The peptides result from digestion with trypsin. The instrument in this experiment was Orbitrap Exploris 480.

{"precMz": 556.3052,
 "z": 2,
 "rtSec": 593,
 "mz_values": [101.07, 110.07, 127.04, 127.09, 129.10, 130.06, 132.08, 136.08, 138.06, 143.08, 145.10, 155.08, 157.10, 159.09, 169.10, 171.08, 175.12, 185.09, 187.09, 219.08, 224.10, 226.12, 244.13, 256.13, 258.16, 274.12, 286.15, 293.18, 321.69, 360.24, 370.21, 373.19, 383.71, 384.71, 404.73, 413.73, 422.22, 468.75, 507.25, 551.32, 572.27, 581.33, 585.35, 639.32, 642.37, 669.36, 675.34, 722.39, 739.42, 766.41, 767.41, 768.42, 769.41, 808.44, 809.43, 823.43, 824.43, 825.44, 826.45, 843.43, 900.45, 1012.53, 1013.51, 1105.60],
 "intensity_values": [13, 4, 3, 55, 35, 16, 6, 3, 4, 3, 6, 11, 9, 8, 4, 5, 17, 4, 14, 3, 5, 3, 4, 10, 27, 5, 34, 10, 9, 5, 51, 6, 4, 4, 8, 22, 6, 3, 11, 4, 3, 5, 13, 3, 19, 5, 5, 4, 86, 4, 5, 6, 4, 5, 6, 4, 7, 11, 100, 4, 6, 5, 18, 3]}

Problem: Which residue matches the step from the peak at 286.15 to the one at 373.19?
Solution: Difference 87.04, in line with serine (S) (residue mass 87.03).

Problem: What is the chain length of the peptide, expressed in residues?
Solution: Number of residues: 10.

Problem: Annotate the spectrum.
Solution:
m/z 826.45: y8
m/z 739.42: y7
m/z 127.09: internal PG-CO
m/z 370.21: y7^2+
m/z 286.15: b2
m/z 258.16: a2
m/z 413.73: y8^2+
m/z 642.37: y6
m/z 175.12: y1
m/z 101.07: imm Q
m/z 585.35: y5
m/z 155.08: internal PG
m/z 293.18: y5^2+
m/z 157.10: internal SP-CO
m/z 321.69: y6^2+
m/z 404.73: y8-H2O^2+
m/z 159.09: imm W
m/z 809.43: y8-NH3
m/z 373.19: b3
m/z 1012.53: y9
m/z 360.24: y3
m/z 808.44: y8-H2O
m/z 274.12: internal WS
m/z 722.39: y7-NH3
m/z 185.09: internal SP
m/z 226.12: internal PQ

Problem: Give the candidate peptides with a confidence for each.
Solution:
1) VWSPGPQGKR, 99%

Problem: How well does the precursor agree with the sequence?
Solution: The computed m/z is 556.3040; the error is therefore +2.2 ppm.

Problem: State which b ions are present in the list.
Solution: b2 and b3.

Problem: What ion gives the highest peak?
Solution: m/z: 826.45 | Ion: y8 | Description: the last 8 residues (SPGPQGKR), charge 1+

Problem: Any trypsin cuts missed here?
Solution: 1; cleavage was missed after K9.